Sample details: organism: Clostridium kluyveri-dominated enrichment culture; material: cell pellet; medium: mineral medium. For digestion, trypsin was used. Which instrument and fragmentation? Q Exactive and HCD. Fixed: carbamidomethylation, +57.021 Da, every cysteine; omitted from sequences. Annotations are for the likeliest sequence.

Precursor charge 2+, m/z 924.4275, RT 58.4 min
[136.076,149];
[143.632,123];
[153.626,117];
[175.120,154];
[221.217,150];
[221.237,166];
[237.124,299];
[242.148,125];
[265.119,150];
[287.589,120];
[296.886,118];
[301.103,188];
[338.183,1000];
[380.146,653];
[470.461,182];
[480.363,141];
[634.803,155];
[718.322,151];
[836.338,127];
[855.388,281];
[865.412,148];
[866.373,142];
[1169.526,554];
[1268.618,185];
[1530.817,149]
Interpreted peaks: 175.120 -> y1, 338.183 -> y2, 718.322 -> y6, 855.388 -> y7, 1169.526 -> y10, 634.803 -> y11^2, 265.119 -> b2, 380.146 -> b3, 237.124 -> a2, 136.076 -> imm(Y)
ID: TYDVTVGAWHGAHDYR, confident, 99%
Elemental formula: C83H114N24O25
Precursor mass error: +0.9 ppm
Intensity explained: 62%
Bond coverage: 8 of 15
Precursor neutral mass: 1846.840 Da
Stretches of unproven order: T1-Y2, V4-T5, G7-W9, G11-D14